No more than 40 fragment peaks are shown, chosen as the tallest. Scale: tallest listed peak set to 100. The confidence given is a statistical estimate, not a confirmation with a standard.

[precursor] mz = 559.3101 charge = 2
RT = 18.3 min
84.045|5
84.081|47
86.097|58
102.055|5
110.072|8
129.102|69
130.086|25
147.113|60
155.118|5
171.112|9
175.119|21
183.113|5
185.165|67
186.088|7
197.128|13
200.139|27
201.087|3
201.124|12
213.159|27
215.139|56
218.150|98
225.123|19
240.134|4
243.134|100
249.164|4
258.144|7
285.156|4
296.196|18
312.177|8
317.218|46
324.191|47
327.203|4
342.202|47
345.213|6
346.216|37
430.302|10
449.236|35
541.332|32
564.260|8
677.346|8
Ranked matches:
1) VLEVIDHHR, confident
Modifications: none | Formula: C49H80N16O14 | Precursor error: +1.5 ppm | Intensity explained: 32% | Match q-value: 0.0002 | Taxon: Priestia megaterium
Matched peaks: 175.119 is y1, 312.177 is y2, 449.236 is y3, 564.260 is y4, 677.346 is y5, 213.159 is b2, 342.202 is b3, 324.191 is b3-H2O, 185.165 is a2, 84.045 is Imm-E-H2O, 86.097 is Imm-L/I, 102.055 is Imm-E, 110.072 is Imm-H

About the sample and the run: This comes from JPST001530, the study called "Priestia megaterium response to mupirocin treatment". The sample originates from Priestia megaterium NBRC 15308 = ATCC 14581. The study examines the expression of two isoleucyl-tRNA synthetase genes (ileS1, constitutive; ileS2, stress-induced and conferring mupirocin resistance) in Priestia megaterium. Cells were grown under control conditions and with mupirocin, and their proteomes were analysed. Sample conditions: strain: NBRC 15308 (ATCC 14581). Enzyme used for proteolysis: trypsin. Data acquired on Q Exactive.